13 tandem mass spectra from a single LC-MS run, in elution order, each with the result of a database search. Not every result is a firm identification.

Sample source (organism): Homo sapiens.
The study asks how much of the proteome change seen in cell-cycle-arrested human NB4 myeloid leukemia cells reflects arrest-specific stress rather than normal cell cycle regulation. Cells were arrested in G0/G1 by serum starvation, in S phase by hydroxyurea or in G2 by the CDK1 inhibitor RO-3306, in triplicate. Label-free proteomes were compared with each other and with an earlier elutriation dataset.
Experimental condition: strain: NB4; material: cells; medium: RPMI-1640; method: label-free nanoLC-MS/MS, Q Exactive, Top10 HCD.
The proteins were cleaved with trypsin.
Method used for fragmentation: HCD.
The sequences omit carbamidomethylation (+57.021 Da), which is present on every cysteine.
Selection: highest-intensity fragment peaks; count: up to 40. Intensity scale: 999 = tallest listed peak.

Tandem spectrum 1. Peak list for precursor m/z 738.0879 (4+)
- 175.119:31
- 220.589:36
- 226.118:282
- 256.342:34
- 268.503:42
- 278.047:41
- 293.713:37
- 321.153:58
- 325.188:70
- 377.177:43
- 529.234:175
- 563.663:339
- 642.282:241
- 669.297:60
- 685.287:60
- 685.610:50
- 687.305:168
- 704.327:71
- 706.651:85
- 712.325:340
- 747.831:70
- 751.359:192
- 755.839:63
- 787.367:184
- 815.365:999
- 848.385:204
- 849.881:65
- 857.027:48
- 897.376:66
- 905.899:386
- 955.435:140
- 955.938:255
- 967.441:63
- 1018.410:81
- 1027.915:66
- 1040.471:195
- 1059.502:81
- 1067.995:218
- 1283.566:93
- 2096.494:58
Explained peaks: 175.119 (y1 +R), 751.359 (y7), 967.441 (y9 +TD), 1283.566 (y12 +GCV), 642.282 (y12^2+), 755.839 (y14^2+ +QV), 848.385 (y16^2+ +GQ), 905.899 (y17^2+ +N(+0.98)), 955.435 (y18^2+ +V), 1067.995 (y20^2+ +PQ), 712.325 (y20^3+), 529.234 (b4), 687.305 (b6 +GT), 815.365 (b7 +Q), 1040.471 (b9 +PQ), 897.376 (y17-NH3^2+), 669.297 (b6-H2O), 787.367 (a7), 226.118 (QP internal), 325.188 (PQV internal), 955.938 (y18^2+ isotope)
Best candidate: RQEDGTQPQVN(+0.98)GQQVGCVTDGHHASSR [90%]
Modifications: deamidation on N11

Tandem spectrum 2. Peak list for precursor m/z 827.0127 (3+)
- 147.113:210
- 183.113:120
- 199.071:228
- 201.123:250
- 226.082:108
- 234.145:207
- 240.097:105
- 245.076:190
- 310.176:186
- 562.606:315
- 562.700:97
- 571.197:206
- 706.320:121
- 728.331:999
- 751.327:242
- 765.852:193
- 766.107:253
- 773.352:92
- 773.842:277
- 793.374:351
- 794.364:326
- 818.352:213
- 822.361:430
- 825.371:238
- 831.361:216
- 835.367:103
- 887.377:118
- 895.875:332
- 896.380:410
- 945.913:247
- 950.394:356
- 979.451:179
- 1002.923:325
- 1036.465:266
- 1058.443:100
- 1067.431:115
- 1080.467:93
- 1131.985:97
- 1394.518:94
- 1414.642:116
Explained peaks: 147.113 (y1 +K), 310.176 (y2 +Y), 793.374 (y7), 773.842 (y14^2+), 831.361 (y15^2+ +D), 895.875 (y16^2+ +E), 1002.923 (y18^2+ +DV), 822.361 (y15-H2O^2+), 1058.443 (y19-NH3^2+), 199.071 (b2-H2O), 571.197 (b5-H2O), 896.380 (y16^2+ isotope)
Best candidate: ESEQDVEDSQNHTGEPVGDDYK selected as M+1 [90%]
Modifications: none

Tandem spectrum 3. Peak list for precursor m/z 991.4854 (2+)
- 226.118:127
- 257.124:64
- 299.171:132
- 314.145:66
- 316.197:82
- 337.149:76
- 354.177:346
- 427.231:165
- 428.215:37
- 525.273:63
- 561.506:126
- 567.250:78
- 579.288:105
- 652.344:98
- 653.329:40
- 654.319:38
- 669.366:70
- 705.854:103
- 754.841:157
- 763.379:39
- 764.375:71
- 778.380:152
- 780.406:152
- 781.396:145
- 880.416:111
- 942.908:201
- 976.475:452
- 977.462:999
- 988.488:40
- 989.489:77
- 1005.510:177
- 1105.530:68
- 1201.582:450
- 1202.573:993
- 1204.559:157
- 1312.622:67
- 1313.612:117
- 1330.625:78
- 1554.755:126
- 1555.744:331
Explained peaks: 654.319 (y5), 880.416 (y7 +PQ(+0.98)), 977.462 (y8 +P), 1105.530 (y10 +GA), 1202.573 (y11 +P), 1330.625 (y12 +Q), 1555.744 (y14 +PQ), 778.380 (y14^2+), 299.171 (b3 +IGQ), 427.231 (b4 +Q), 652.344 (b6 +PQ), 780.406 (b7 +Q), 1005.510 (b10 +PGA), 1312.622 (y12-H2O), 1313.612 (y12-NH3), 763.379 (b7-NH3), 988.488 (b10-NH3), 226.118 (QP internal), 257.124 (QQ internal), 314.145 (GQQ internal), 354.177 (QQP internal), 579.288 (PQQPGA internal)
Best candidate: IGQQPQQPGAPPQ(+0.98)QDYTK [75%]; or IGQQPQQPGAPPQQ(+0.98)DYTK [15%]

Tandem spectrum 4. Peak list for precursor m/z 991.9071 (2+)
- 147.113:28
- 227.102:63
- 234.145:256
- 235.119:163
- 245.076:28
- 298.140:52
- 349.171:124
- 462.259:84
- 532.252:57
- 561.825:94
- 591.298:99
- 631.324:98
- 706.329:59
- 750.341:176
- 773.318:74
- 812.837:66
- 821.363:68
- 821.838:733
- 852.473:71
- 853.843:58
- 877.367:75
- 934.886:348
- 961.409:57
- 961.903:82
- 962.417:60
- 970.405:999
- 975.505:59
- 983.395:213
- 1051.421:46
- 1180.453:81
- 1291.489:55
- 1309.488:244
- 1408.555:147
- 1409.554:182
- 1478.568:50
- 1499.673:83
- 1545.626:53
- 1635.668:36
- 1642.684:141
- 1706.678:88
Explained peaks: 147.113 (y1 +K), 234.145 (y2 +S), 349.171 (y3 +D), 462.259 (y4 +L), 591.298 (y5 +E), 706.329 (y6 +D), 821.363 (y7 +D), 1051.421 (y9 +DD), 1180.453 (y10 +E), 1309.488 (y11 +E), 1408.555 (y12 +V), 1545.626 (y13 +H), 773.318 (y13^2+), 1642.684 (y14 +P), 821.838 (y14^2+), 934.886 (y16^2+ +PE), 1291.489 (y11-H2O), 812.837 (y14-H2O^2+), 877.367 (y15-H2O^2+), 983.395 (p-NH3^2+), 227.102 (PE internal), 235.119 (PH internal), 245.076 (ED internal), 1409.554 (y12 isotope)
Best candidate: (+43.01)-APEPHVEEDDDDELDSK [99%]
Modifications: carbamylation on the N-terminus

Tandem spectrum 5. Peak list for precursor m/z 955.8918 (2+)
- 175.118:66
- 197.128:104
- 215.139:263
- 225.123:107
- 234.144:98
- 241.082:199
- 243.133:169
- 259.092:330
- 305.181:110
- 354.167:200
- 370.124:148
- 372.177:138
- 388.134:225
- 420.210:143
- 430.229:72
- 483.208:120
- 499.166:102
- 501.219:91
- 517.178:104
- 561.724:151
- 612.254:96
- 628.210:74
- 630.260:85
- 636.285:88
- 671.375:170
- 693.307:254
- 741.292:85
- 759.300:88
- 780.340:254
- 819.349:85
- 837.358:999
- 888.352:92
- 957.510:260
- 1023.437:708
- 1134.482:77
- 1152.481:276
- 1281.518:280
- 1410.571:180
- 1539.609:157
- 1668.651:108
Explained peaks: 234.144 (y2 +SK), 305.181 (y3 +A), 420.210 (y4 +D), 636.285 (y6 +SE), 693.307 (y7 +G), 780.340 (y8 +S), 837.358 (y9 +G), 1023.437 (y10 +W), 1152.481 (y11 +E), 1281.518 (y12 +E), 1410.571 (y13 +E), 1539.609 (y14 +E), 1668.651 (y15 +E), 243.133 (b2 +EL), 372.177 (b3 +E), 501.219 (b4 +E), 630.260 (b5 +E), 759.300 (b6 +E), 888.352 (b7 +E), 819.349 (y9-H2O), 1134.482 (y11-H2O), 225.123 (b2-H2O), 354.167 (b3-H2O), 483.208 (b4-H2O), 612.254 (b5-H2O), 741.292 (b6-H2O), 215.139 (a2), 241.082 (EE-H2O internal), 259.092 (EE internal), 370.124 (EEE-H2O internal), 388.134 (EEE internal), 517.178 (EEEE internal)
Best candidate: ELEEEEEWGSGSEDASK [99%]
Modifications: none

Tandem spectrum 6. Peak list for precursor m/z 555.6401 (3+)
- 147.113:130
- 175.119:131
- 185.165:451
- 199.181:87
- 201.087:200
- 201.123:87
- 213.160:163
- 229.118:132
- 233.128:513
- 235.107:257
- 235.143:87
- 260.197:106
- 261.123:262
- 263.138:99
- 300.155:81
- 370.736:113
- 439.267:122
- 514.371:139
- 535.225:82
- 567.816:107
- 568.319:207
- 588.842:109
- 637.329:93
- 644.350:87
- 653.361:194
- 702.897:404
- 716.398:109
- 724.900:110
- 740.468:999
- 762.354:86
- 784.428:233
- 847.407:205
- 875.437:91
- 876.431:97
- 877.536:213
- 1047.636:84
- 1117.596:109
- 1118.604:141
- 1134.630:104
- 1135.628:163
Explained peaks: 175.119 (y1 +R), 514.371 (y4 +III), 740.468 (y6 +PQ(+0.98)), 370.736 (y6^2+), 877.536 (y7 +H), 439.267 (y7^2+), 1047.636 (y9 +GL), 588.842 (y10^2+ +E), 653.361 (y11^2+ +E), 702.897 (y12^2+ +V), 784.428 (y13^2+ +Y), 261.123 (b2 +PY), 644.350 (y11-H2O^2+), 233.128 (a2), 201.123 (VE-CO internal), 229.118 (VE internal), 235.143 (YV-CO internal), 263.138 (YV internal), 300.155 (EGL internal)
Best candidate: PYVEEGLHPQ(+0.98)IIIR [99%]
Modifications: deamidation on Q10

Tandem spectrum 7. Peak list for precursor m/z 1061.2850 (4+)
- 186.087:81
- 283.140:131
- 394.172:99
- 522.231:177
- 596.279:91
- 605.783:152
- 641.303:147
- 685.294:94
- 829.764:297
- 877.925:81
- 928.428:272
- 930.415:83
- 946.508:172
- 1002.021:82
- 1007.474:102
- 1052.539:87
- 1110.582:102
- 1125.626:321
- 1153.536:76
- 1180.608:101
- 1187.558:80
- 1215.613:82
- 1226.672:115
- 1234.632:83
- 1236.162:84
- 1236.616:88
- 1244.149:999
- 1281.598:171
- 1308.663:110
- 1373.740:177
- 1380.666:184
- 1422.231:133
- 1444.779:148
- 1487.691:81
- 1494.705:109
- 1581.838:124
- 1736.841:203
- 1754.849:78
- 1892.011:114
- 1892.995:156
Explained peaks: 1125.626 (y9), 1226.672 (y10 +T), 1373.740 (y11 +F), 1444.779 (y12 +A), 1581.838 (y13 +H), 1892.011 (y16 +PNV), 946.508 (y16^2+), 1244.149 (y22^2+), 829.764 (y22^3+), 1308.663 (y23^2+ +E), 1422.231 (y26^2+ +GGL), 1234.632 (y34^3+), 1754.849 (b17), 877.925 (b17^2+), 1002.021 (y17-NH3^2+), 394.172 (b4-H2O), 522.231 (b5-H2O), 685.294 (b6-H2O), 928.428 (b8-H2O), 1153.536 (b10-H2O), 605.783 (b11-H2O^2+), 1281.598 (b12-H2O), 641.303 (b12-H2O^2+), 1380.666 (b13-H2O), 1494.705 (b15-H2O), 1736.841 (b17-H2O), 186.087 (GQ internal), 283.140 (PGQ internal), 596.279 (PGNAQQ internal)
Best candidate: EPGQQYSRPQGAVGGLEPGNAQQPNVHAFTPLQLQELER selected as M+1 [90%]
Modifications: none

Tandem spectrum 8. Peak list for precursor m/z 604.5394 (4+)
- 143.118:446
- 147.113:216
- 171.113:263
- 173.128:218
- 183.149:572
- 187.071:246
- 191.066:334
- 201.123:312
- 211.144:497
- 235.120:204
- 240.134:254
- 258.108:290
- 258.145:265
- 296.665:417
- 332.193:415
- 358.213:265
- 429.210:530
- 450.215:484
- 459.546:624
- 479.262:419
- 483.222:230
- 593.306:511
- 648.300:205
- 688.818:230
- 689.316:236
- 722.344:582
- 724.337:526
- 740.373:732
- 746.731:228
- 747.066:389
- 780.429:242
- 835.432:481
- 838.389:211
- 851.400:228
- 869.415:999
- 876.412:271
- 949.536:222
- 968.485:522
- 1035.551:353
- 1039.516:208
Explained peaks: 147.113 (y1 +K), 332.193 (y3 +GQ), 479.262 (y4 +F), 240.134 (y4^2+), 593.306 (y5 +N), 740.373 (y6 +F), 869.415 (y7 +E), 968.485 (y8 +V), 1039.516 (y9 +A), 211.144 (b2 +PL), 358.213 (b3 +F), 296.665 (b5^2+ +PH), 688.818 (b11^2+), 459.546 (b11^3+), 724.337 (b12^2+ +A), 483.222 (b12^3+), 838.389 (b14^2+ +VE), 258.145 (y2-NH3), 851.400 (y7-H2O), 183.149 (a2), 143.118 (AV-CO internal), 171.113 (AV internal), 235.120 (PH internal), 689.316 (b11^2+ isotope)
Best candidate: PLFPHVLCHN(+0.98)CAVEFNFGQK [99%]
Modifications: deamidation on N10

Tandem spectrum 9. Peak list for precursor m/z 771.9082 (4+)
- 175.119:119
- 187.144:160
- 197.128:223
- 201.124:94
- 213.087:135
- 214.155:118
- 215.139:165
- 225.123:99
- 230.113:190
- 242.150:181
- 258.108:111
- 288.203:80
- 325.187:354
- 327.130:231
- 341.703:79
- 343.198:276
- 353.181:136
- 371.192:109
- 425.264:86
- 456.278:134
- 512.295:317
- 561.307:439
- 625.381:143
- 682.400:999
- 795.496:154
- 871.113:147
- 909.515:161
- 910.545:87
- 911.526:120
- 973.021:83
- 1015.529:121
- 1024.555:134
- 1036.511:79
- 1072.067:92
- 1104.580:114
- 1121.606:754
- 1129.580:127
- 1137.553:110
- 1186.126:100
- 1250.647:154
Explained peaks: 175.119 (y1 +R), 288.203 (y2 +L), 425.264 (y3 +H), 512.295 (y4 +S), 625.381 (y5 +L), 682.400 (y6 +G), 341.703 (y6^2+), 1024.555 (y9 +DNL), 1121.606 (y10 +P), 561.307 (y10^2+), 1015.529 (y18^2+), 1072.067 (y19^2+ +L), 1129.580 (y20^2+ +D), 1186.126 (y21^2+ +L), 1250.647 (y22^2+ +E), 215.139 (b2 +LT), 343.198 (b3 +Q), 456.278 (b4 +L), 1104.580 (y10-NH3), 197.128 (b2-H2O), 325.187 (b3-H2O), 187.144 (a2), 201.124 (LS internal), 213.087 (PD internal), 214.155 (QL-CO internal), 230.113 (TQ internal), 242.150 (QL internal), 258.108 (QE internal), 327.130 (PDN internal), 353.181 (LQE-H2O internal), 371.192 (LQE internal)
Best candidate: LTQLQELDLSNNHLETLPDNLGLSHLR selected as M+1 [90%]
Modifications: none

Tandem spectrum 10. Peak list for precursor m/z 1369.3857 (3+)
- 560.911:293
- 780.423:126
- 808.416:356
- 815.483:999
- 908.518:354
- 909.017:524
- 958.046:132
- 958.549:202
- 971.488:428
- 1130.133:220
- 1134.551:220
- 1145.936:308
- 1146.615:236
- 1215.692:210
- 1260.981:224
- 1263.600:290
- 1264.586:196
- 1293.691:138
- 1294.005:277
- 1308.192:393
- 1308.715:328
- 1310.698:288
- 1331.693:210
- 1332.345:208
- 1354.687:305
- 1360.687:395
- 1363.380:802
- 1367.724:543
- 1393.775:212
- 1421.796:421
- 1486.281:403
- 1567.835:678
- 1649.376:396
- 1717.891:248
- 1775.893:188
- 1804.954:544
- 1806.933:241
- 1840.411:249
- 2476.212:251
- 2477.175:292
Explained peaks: 815.483 (y15^2+), 908.518 (y17^2+ +GE), 958.046 (y18^2+ +V), 1130.133 (y22^2+), 1308.192 (y26^2+), 1421.796 (y29^2+ +GGI), 1486.281 (y30^2+ +E), 1567.835 (y31^2+ +Y), 1649.376 (y32^2+ +Y), 1717.891 (y33^2+ +H), 808.416 (b7), 971.488 (b8 +Y), 1134.551 (b9 +Y), 1263.600 (b10 +E), 2476.212 (b24), 780.423 (a7), 1363.380 (p-NH3^3+), 909.017 (y17^2+ isotope), 958.549 (y18^2+ isotope)
Best candidate: ILTVEDHYYEGGIGEAVSSAVVGEPGITVTHLAVNRVPR selected as M+1 [90%]
Modifications: none

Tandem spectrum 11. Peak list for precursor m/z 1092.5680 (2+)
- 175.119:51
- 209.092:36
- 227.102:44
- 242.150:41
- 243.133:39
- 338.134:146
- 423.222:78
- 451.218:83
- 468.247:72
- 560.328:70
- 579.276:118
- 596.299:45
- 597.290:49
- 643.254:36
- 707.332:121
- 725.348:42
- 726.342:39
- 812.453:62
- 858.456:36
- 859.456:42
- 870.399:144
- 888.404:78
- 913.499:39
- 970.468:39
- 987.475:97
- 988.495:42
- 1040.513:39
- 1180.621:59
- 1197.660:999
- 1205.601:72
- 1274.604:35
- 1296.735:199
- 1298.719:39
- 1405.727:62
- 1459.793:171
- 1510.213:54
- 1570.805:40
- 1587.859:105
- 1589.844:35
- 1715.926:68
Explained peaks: 175.119 (y1 +R), 859.456 (y7), 1197.660 (y10 +PQL), 1296.735 (y11 +V), 1459.793 (y12 +Y), 1587.859 (y13 +Q), 1715.926 (y14 +Q), 858.456 (y14^2+), 227.102 (b2 +EP), 597.290 (b5 +ELQ), 725.348 (b6 +Q), 888.404 (b7 +Y), 987.475 (b8 +V), 1180.621 (y10-NH3), 1570.805 (y13-NH3), 209.092 (b2-H2O), 338.134 (b3-H2O), 451.218 (b4-H2O), 579.276 (b5-H2O), 707.332 (b6-H2O), 870.399 (b7-H2O), 970.468 (b8-NH3), 242.150 (LQ internal), 243.133 (EL internal), 468.247 (PELQ internal)
Best candidate: EPELQQYVPQLQN(+0.98)NTILR [35%]; or EPELQQYVPQLQNN(+0.98)TILR [30%]; or EPELQQYVPQLQ(+0.98)NNTILR [25%]

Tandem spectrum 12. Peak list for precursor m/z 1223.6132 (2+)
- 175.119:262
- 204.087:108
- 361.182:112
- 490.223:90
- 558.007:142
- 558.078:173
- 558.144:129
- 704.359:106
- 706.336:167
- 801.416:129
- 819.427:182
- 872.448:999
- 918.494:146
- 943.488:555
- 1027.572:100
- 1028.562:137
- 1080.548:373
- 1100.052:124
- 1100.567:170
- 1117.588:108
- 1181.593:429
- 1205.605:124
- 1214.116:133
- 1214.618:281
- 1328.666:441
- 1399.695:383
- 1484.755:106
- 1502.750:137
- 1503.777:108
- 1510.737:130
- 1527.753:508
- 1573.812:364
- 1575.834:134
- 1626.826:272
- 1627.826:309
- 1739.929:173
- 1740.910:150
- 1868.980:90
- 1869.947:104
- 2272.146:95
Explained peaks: 175.119 (y1 +R), 361.182 (y3 +AD), 490.223 (y4 +E), 704.359 (y6 +TL), 872.448 (y8 +PA), 943.488 (y9 +A), 1080.548 (y10 +H), 1181.593 (y11 +T), 1328.666 (y12 +F), 1399.695 (y13 +A), 1527.753 (y14 +Q), 1626.826 (y15 +V), 1739.929 (y16 +L), 1868.980 (y17 +E), 1100.052 (y20^2+ +TTQ), 706.336 (b6), 819.427 (b7 +L), 918.494 (b8 +V), 1117.588 (b10 +QA), 1502.750 (b13 +FTH), 1573.812 (b14 +A), 1510.737 (y14-NH3), 801.416 (b7-H2O), 1100.567 (b10-NH3), 1484.755 (b13-H2O), 1214.116 (p-H2O^2+), 1214.618 (p-NH3^2+), 1627.826 (y15 isotope)
Best candidate: VFTTQELVQAFTHAPATLEADR selected as M+1 [90%]
Modifications: none

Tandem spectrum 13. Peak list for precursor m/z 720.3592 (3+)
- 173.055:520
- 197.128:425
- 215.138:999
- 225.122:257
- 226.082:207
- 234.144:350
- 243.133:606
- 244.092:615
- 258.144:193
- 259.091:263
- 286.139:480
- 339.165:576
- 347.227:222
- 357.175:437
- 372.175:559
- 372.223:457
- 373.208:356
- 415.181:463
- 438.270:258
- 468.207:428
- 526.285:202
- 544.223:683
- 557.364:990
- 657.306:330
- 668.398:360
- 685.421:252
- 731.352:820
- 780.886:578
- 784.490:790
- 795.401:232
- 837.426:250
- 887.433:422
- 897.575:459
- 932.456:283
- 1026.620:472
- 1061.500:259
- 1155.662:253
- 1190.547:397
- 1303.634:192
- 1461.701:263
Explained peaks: 372.223 (y3 +PQK), 795.401 (y6 +FFQ(+0.98)), 932.456 (y7 +H), 1061.500 (y8 +E), 1190.547 (y9 +E), 1303.634 (y10 +I), 1461.701 (y12 +SA), 731.352 (y12^2+), 780.886 (y13^2+ +V), 837.426 (y14^2+ +L), 243.133 (b2 +EL), 357.175 (b3 +N), 258.144 (y2-NH3), 225.122 (b2-H2O), 339.165 (b3-H2O), 468.207 (b4-H2O), 215.138 (a2), 226.082 (NE-H2O internal), 244.092 (NE internal), 259.091 (EE internal), 372.175 (IEE internal)
Best candidate: ELNELVSAIEEHFFQ(+0.98)PQK [60%]; or ELNELVSAIEEHFFQPQ(+0.98)K [40%]